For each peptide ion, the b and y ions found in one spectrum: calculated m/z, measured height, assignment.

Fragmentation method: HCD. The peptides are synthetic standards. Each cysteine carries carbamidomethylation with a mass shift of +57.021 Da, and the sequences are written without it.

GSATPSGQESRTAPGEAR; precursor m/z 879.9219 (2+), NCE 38
145.061, 6 (b_2) / 175.119, 41 (y_1) / 216.098, 7 (b_3) / 246.156, 100 (y_2) / 317.146, 15 (b_4) / 432.220, 3 (y_4)
472.749, 22 (y_9++) / 529.273, 33 (y_5) / 537.270, 1 (y_10++) / 600.310, 18 (y_6) / 601.300, 3 (y_11++) / 629.810, 7 (y_12++)
686.310, 1 (b_8) / 701.358, 23 (y_7) / 721.853, 26 (y_14++) / 772.377, 2 (y_15++) / 807.895, 4 (y_16++) / 851.411, 1 (y_17++)
944.491, 6 (y_9) / 1058.486, 6 (b_11) / 1159.534, 4 (b_12) / 1230.571, 6 (b_13) / 1384.645, 1 (b_15) / 1442.698, 1 (y_14)
1513.688, 18 (b_16) / 1584.725, 4 (b_17)

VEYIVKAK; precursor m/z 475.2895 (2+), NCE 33
147.113, 31 (y_1) / 218.150, 25 (y_2) / 229.118, 76 (b_2) / 346.245, 48 (y_3) / 361.234, 8 (y_6++) / 392.182, 11 (b_3)
445.313, 56 (y_4) / 505.266, 4 (b_4) / 558.397, 36 (y_5) / 721.461, 100 (y_6) / 850.503, 36 (y_7)

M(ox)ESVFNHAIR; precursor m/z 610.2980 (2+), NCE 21
175.119, 34 (y_1) / 277.085, 64 (b_2) / 288.203, 16 (y_2) / 359.240, 23 (y_3) / 364.117, 29 (b_3) / 379.209, 6 (y_6++)
463.186, 18 (b_4) / 472.259, 66 (y_8++) / 496.299, 26 (y_4) / 536.780, 5 (y_9++) / 724.297, 5 (b_6) / 757.410, 100 (y_6)
856.479, 32 (y_7) / 861.356, 14 (b_7) / 932.393, 8 (b_8) / 943.511, 78 (y_8) / 1045.477, 24 (b_9) / 1072.553, 8 (y_9)

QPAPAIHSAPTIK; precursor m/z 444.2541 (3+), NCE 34
147.113, 100 (y_1) / 226.119, 4 (b_2) / 229.652, 3 (y_4++) / 260.197, 27 (y_2) / 361.245, 5 (y_3) / 377.216, 62 (y_7++)
433.758, 17 (y_8++) / 458.297, 71 (y_4) / 469.277, 18 (y_9++) / 517.803, 68 (y_10++) / 529.334, 28 (y_5) / 553.322, 27 (y_11++)
616.366, 86 (y_6) / 753.425, 60 (y_7) / 866.509, 16 (y_8) / 937.547, 17 (y_9)

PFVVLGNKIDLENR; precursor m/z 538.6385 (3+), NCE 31
175.119, 7 (y_1) / 245.128, 88 (b_2) / 289.162, 22 (y_2) / 344.197, 46 (b_3) / 380.203, 2 (y_6++) / 418.204, 8 (y_3)
428.258, 1 (b_8++) / 443.265, 21 (b_4) / 444.251, 10 (y_7++) / 484.800, 2 (b_9++) / 501.272, 6 (y_8++) / 529.783, 39 (y_9++)
531.289, 27 (y_4) / 542.313, 3 (b_10++) / 556.349, 11 (b_5) / 586.325, 72 (y_10++) / 613.371, 3 (b_6) / 635.859, 74 (y_11++)
646.315, 66 (y_5) / 685.394, 100 (y_12++) / 727.414, 2 (b_7) / 758.928, 54 (y_13++) / 855.509, 5 (b_8) / 887.495, 6 (y_7)
1001.537, 4 (y_8) / 1058.559, 15 (y_9) / 1171.643, 8 (y_10) / 1270.711, 2 (y_11)

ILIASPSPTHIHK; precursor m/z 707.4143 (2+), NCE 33
147.113, 5 (y_1) / 227.175, 100 (b_2) / 284.172, 11 (y_2) / 340.259, 22 (b_3) / 366.711, 2 (y_6++) / 397.256, 3 (y_3)
410.227, 3 (y_7++) / 411.297, 8 (b_4) / 458.754, 15 (y_8++) / 498.329, 3 (b_5) / 502.270, 15 (y_9++) / 534.315, 6 (y_4)
537.788, 4 (y_10++) / 594.330, 9 (y_11++) / 635.362, 2 (y_5) / 650.872, 2 (y_12++) / 732.415, 21 (y_6) / 819.447, 10 (y_7)
916.500, 74 (y_8) / 1003.532, 39 (y_9) / 1017.573, 3 (b_10) / 1074.569, 43 (y_10) / 1130.657, 2 (b_11) / 1187.653, 18 (y_11)

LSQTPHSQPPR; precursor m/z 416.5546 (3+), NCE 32
175.119, 27 (y_1) / 201.123, 12 (b_2) / 272.172, 8 (y_2) / 361.191, 55 (y_6++) / 369.224, 54 (y_3) / 409.717, 71 (y_7++)
440.220, 2 (b_8++) / 460.241, 9 (y_8++) / 497.283, 18 (y_4) / 524.270, 2 (y_9++) / 567.786, 23 (y_10++) / 584.315, 67 (y_5)
721.374, 31 (y_6) / 818.427, 100 (y_7) / 919.474, 19 (y_8)